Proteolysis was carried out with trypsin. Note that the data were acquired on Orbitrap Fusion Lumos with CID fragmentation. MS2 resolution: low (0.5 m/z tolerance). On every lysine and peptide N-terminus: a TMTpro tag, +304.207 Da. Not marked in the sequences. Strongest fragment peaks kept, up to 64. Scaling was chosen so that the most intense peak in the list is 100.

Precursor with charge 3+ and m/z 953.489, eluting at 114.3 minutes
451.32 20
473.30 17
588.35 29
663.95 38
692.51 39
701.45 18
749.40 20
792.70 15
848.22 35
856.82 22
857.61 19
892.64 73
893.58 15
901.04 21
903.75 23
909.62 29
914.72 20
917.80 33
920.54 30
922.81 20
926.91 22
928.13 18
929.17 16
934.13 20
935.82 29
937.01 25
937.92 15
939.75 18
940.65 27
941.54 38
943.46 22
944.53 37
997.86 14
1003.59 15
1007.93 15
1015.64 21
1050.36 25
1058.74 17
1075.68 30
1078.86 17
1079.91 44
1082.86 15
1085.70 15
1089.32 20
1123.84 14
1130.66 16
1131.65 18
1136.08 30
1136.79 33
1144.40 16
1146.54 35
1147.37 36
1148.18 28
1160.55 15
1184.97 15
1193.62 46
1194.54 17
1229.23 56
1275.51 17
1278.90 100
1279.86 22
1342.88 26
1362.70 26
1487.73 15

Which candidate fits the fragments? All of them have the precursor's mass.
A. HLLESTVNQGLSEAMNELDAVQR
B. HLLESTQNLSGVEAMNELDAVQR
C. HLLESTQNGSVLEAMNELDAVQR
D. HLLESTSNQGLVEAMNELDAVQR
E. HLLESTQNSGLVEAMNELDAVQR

HLLESTVNQGLSEAMNELDAVQR, candidate A.

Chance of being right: 99%
Fragment assignments: y4 (473.30); y5 (588.35); b9 2+ (663.95); b10 2+ (692.51); y6 (701.45); b12 2+ (792.70); b13-H2O 2+ (848.22); b14 2+ (892.64); y8 (944.53); y9 (1075.68); b17 2+ (1079.91); b18 2+ (1136.08); y10 (1146.54); b19 2+ (1193.62); b20 2+ (1229.23); y11 (1275.51); b21 2+ (1278.90); b22 2+ (1342.88); y12 (1362.70)